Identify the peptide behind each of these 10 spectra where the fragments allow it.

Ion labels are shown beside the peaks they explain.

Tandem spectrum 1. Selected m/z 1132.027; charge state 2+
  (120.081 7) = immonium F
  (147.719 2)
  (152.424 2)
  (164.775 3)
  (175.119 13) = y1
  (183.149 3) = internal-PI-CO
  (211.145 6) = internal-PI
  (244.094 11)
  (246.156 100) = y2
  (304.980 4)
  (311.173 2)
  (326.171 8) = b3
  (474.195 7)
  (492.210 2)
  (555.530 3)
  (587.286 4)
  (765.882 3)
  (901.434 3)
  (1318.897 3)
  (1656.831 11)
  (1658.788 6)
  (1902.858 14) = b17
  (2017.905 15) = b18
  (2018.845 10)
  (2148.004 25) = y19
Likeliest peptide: DPIIFAMANPNPEIMPEDAR with a sodium ion in place of a proton (+21.982 Da) (unlocalised) (40%)

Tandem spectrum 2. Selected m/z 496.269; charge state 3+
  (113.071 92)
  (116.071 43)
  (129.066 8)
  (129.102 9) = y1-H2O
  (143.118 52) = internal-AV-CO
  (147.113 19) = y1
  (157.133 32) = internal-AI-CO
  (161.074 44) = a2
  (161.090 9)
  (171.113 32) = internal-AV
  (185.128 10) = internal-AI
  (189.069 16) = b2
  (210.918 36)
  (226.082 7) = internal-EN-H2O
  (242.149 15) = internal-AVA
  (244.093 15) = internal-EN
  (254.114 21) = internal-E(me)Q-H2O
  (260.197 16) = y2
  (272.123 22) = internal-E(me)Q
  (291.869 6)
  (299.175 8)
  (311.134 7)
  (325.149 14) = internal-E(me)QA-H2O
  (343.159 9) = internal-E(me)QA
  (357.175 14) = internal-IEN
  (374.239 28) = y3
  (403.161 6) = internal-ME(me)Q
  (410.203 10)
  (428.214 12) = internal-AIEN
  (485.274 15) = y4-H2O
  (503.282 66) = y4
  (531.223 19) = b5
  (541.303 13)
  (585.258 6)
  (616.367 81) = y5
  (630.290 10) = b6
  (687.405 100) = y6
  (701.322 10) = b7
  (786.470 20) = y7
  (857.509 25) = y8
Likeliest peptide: GME(me)QAVAVAIENLK (85%)
Formula: C64H111N17O21S

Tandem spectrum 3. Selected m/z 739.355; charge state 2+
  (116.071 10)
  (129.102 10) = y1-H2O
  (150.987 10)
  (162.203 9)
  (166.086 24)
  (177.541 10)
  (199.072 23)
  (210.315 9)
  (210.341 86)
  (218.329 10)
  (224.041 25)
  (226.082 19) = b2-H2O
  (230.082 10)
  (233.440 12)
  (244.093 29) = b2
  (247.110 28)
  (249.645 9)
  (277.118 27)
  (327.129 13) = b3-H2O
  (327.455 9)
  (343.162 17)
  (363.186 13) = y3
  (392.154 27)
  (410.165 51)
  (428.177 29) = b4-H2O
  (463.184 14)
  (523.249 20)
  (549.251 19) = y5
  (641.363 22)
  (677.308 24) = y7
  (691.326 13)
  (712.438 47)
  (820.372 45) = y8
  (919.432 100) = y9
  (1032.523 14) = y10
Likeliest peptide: ENTTIVE(me)GAGETDK (85%)
Formula: C60H100N16O27
Source protein: Chaperonin GroEL (groEL, P28598)

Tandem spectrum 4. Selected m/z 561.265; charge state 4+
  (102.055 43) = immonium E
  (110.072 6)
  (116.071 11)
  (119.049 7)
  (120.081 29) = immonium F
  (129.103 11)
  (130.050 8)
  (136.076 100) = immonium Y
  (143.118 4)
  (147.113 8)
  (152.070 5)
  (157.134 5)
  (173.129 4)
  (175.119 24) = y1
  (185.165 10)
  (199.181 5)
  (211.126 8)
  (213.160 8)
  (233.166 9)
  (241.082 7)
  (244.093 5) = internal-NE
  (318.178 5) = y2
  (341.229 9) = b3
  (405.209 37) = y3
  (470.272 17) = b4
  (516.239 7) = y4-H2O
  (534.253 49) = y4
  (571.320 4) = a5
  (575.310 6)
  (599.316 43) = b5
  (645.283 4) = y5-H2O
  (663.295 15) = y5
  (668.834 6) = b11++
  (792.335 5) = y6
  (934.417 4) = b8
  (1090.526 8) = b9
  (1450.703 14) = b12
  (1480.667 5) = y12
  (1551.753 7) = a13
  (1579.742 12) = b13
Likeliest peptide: RLAEEYGDRFVNEEESE(me)R (90%)
Formula: C94H144N28O36
Source protein: Arginine--tRNA ligase (argS, P46906)

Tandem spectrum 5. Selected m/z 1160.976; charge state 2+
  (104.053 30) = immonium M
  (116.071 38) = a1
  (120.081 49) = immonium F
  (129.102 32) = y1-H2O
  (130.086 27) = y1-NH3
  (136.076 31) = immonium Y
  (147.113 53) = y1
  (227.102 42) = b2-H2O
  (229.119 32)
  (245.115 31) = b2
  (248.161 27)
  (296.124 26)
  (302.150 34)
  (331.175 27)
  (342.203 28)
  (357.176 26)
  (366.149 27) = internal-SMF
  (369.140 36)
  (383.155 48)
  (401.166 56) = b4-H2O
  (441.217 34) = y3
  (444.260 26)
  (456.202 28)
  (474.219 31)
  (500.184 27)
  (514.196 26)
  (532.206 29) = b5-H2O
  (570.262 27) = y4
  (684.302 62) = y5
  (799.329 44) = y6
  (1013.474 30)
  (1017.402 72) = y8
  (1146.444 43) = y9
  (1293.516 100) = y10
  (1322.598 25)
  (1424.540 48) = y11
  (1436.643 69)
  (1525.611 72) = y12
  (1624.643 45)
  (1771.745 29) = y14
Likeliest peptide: E(me)TSSMFVTMFESMDNEYMK (90%)
Formula: C99H149N21O35S4
Source protein: Phosphoenolpyruvate-protein phosphotransferase (ptsI, P08838)

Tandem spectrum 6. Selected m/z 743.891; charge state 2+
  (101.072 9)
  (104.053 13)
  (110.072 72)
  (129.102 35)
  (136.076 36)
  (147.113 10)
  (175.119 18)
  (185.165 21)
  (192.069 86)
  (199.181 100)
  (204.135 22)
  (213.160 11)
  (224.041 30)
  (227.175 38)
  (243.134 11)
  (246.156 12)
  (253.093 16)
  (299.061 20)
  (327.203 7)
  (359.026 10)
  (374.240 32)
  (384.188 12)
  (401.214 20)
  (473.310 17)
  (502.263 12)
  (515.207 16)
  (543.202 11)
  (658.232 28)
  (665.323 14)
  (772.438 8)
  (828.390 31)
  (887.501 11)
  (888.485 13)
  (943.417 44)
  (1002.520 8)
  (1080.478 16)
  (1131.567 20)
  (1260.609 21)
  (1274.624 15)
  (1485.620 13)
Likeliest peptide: no confident match

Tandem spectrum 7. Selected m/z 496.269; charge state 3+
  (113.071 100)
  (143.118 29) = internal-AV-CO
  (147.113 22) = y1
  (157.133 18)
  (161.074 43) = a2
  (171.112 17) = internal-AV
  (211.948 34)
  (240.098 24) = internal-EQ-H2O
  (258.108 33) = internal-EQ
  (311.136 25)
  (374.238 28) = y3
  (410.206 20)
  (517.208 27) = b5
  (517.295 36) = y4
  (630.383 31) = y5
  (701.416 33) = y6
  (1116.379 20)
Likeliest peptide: GMEQAVAVAIE(me)NLK (40%)

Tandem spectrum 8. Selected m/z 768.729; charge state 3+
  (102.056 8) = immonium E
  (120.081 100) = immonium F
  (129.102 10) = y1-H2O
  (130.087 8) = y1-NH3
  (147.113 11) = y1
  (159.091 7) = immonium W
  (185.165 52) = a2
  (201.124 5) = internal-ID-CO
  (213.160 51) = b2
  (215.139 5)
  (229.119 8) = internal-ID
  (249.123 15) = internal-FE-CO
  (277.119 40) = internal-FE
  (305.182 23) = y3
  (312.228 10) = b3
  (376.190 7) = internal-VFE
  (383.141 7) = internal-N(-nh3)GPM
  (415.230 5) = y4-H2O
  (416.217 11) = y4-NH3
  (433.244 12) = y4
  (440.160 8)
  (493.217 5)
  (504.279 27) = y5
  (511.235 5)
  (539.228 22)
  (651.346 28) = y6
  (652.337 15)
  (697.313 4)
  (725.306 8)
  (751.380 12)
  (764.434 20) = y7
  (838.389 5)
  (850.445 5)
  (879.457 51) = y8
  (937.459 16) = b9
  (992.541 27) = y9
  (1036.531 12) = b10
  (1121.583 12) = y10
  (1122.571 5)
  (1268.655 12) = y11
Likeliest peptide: LVVWN(-nh3)GPMGVFEIDLFAQGTK (70%)

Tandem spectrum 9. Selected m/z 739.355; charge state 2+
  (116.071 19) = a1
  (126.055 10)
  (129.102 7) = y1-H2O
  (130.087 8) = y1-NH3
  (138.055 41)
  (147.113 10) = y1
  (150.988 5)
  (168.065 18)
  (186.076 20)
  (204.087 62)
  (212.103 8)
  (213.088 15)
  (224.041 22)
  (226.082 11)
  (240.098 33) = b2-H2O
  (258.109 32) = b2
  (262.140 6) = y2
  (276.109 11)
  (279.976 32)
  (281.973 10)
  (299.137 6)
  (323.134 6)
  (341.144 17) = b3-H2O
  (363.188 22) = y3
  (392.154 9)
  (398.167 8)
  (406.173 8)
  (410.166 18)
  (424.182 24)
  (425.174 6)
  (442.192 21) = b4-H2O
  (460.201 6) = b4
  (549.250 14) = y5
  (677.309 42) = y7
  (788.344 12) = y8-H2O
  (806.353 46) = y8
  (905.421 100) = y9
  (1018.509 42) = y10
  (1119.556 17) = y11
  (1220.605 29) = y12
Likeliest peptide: E(me)NTTIVEGAGETDK (90%)
Formula: C60H100N16O27
Source protein: Chaperonin GroEL (groEL, P28598)

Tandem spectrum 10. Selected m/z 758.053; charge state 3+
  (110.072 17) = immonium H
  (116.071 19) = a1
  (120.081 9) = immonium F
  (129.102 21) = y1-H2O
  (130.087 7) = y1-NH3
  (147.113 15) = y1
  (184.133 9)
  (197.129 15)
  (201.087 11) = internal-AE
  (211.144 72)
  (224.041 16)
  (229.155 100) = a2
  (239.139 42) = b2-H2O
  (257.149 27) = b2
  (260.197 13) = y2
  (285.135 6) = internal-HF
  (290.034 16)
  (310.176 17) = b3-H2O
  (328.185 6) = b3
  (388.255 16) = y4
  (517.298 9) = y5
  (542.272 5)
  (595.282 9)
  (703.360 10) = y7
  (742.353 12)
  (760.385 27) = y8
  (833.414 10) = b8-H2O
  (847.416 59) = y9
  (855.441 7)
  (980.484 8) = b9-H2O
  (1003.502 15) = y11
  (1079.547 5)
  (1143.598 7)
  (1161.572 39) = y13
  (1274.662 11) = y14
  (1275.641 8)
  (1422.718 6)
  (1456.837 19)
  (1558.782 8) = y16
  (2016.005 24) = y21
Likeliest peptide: E(me)LAESGIHFIGTGVSGGEEGALK (90%)
Formula: C99H158N26O35
Source protein: 6-phosphogluconate dehydrogenase, NADP(+)-dependent, decarboxylating (gndA, P80859)

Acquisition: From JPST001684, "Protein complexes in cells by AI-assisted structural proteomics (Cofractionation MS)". The analysed material came from Bacillus subtilis subsp. subtilis str. 168. The peptides result from digestion with trypsin. Spectrometer: Q Exactive.